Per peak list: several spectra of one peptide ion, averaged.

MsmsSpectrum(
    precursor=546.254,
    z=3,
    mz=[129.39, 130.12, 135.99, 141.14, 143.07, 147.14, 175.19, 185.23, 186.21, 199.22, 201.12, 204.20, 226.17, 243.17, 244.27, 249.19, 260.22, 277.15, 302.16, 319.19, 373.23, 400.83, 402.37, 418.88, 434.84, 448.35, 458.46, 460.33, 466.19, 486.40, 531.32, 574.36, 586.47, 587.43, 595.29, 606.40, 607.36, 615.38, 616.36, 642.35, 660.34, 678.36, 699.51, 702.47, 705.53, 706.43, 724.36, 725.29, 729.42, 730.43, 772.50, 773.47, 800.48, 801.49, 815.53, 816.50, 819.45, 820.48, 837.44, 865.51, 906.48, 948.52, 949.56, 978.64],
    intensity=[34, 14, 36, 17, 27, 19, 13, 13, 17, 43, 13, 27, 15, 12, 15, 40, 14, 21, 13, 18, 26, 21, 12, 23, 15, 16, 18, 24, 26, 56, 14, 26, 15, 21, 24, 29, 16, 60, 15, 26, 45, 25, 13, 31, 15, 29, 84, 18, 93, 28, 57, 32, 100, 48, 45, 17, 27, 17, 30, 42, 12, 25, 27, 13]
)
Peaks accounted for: y1 at 147.14, y2 at 204.20, y3 at 319.19, y4 at 466.19, y5 at 595.29, y6 at 724.36, y7 at 837.44, b2 at 244.27, b3 at 373.23, b4 at 486.40, b5 at 615.38, b6 at 729.42, b7 at 800.48, b7(2+) at 400.83, b10(2+) at 586.47, y1-17 at 130.12, y2-18 at 186.21, y3-17 at 302.16, y7-18 at 819.45, b2-18 at 226.17, b5 M+1 at 616.36, y6 M+1 at 725.29, b6 M+1 at 730.43, b7 M+1 at 801.49, y7-18 M+1 at 820.48
Best match: RSELENAIEEM(ox)DGK
P(correct): 99%
Formula: C65H109N19O28S

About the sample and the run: organism=Zea mays. The data were collected using HCD fragmentation. Fragment tolerance: 0.5 m/z.